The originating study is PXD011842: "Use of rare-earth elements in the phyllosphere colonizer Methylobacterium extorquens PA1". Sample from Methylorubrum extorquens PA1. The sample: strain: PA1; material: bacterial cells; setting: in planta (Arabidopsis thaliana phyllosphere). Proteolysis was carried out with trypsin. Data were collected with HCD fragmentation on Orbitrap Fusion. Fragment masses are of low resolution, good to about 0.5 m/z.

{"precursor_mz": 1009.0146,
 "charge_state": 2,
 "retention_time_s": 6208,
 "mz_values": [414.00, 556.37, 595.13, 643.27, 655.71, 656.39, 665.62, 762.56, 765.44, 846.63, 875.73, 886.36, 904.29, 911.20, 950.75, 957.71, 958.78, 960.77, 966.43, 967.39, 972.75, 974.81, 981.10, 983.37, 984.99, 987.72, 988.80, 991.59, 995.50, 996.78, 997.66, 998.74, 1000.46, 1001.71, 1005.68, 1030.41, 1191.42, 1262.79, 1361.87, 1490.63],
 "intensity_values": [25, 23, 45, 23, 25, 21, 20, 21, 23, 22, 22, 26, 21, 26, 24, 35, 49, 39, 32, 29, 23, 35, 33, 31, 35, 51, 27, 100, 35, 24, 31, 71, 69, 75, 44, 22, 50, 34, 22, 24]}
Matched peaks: b4 = 414.00, b6 = 656.39, y6 = 762.56, y7 = 875.73, y17++ = 958.78, y8 = 974.81, y10 = 1191.42, y11 = 1262.79, y12 = 1361.87, y13 = 1490.63
Assignment: [+43.0058]-GPDTIEVAGC[+57.0215]VLSVLC[+57.0215]KR (highly likely, 85%)
Formula: C84H145N25O28S2 | Calculated mass: 2016.0132 Da | Bonds covered: 9 of 17 | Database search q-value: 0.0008 | Neutral mass: 2016.015 Da | Order not fixed by the main ion series: P2-T4, G9-C10, S13-R18